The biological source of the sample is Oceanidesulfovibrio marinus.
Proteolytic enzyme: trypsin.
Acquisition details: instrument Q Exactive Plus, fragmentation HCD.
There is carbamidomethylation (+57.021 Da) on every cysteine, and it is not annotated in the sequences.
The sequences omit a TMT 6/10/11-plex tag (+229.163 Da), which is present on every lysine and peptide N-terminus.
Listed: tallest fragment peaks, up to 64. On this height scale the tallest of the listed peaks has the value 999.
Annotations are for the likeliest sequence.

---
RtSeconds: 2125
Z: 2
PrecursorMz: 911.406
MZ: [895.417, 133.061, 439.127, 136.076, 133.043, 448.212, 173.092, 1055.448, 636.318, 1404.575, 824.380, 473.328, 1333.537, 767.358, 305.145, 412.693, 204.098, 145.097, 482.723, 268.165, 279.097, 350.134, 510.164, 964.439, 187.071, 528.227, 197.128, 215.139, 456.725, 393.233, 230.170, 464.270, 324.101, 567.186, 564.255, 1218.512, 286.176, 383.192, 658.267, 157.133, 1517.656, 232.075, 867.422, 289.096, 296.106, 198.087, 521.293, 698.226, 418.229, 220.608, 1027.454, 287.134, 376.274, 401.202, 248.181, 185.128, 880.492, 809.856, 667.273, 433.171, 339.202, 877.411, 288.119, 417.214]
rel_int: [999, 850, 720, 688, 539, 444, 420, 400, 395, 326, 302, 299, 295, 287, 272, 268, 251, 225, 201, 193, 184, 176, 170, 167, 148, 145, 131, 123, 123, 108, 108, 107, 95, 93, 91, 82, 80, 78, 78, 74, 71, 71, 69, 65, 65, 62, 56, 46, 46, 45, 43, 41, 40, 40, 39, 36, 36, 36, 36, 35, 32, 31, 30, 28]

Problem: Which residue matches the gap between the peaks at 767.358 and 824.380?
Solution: The gap equals 57.022 and corresponds to glycine (G), which has a residue mass of 57.021.

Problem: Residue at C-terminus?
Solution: N, asparagine.

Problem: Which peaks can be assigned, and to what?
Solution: 133.04 is immonium C(cam) | 133.06 is y1 | 136.08 is immonium Y | 145.10 is TA-CO internal | 157.13 is AI-CO internal | 173.09 is TA internal | 185.13 is AI internal | 187.07 is y2-NH3 | 197.13 is IT-H2O internal | 204.10 is y2 | 215.14 is IT internal | 230.17 is cleaved tag | 232.08 is AC internal | 268.17 is AIT-H2O internal | 279.10 is YD internal | 286.18 is AIT internal | 287.13 is y3-H2O | 288.12 is y3-NH3 | 289.10 is GAC internal | 296.11 is CY-CO internal | 305.15 is y3 | 324.10 is CY internal | 350.13 is YDA internal | 393.23 is b1 | 401.20 is y4-NH3 | 418.23 is y4 | 439.13 is CYD internal | 464.27 is b2 | 510.16 is ACYD internal | 521.29 is b3 | 636.32 is b4 | 767.36 is b5 | 824.38 is b6 | 867.42 is a7 | 877.41 is b7-H2O | 895.42 is b7 | 1027.45 is a8 | 1055.45 is b8 | 1218.51 is b9 | 1333.54 is b10 | 1404.58 is b11 | 1517.66 is b12

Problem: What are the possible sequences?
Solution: YAGDMGACYDAITAN (prob. 99%)

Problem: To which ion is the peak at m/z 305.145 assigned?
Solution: You are looking at y3 at m/z 305.145, which corresponds to the last 3 residues (TAN), charge 1+.

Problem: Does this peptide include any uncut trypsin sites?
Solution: There are none.

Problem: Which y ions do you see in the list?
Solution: y1, y2, y3 and y4.